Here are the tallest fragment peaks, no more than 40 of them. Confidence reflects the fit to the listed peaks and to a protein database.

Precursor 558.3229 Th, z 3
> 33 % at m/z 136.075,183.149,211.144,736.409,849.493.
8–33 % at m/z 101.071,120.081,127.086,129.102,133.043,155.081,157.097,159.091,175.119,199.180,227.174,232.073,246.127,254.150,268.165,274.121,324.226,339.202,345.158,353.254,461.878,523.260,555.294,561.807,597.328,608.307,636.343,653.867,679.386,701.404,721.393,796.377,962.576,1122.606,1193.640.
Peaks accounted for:
- imm. Q, 101.071
- imm. F, 120.081
- GP-CO internal, 127.086
- a2, 129.102
- imm. C(cam), 133.043
- GP internal, 155.081
- b2, 157.097
- PL-CO internal, 183.149
- LL-CO internal, 199.180
- PL internal, 211.144
- LL internal, 227.174
- AC(+57.02) internal, 232.073
- C(+57.02)I-CO internal, 246.127
- b3, 254.150
- GPL internal, 268.165
- C(+57.02)I internal, 274.121
- PLL internal, 324.226
- LAC(+57.02) internal, 345.158
- PLLAC(+57.02) internal, 555.294
- y9++, 561.807
- y10++, 597.328
- y11++, 653.867
- y5, 679.386
- y12-H2O++, 701.404
- y6, 736.409
- y7, 849.493
- y8, 962.576
- y9, 1122.606
- y10, 1193.640
Potential peptides:
1. VGPLLAC(+57.02)IIGTQFRK - almost certain
PTMs: carbamidomethylation on C7
Chemical formula: C76H129N21O19S
Monoisotopic mass: 1671.9494 Da
Backbone bonds with an ion: 9 of 14
Species: Homo sapiens
Order not fixed by the main ion series: V1-G2, T11-K15

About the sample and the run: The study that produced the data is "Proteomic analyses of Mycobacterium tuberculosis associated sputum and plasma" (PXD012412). Organisms in this study: Mycobacterium tuberculosis and Homo sapiens. Sample conditions: extract: FASP tryptic digest. Protease used: trypsin. Acquisition: HCD on Q Exactive.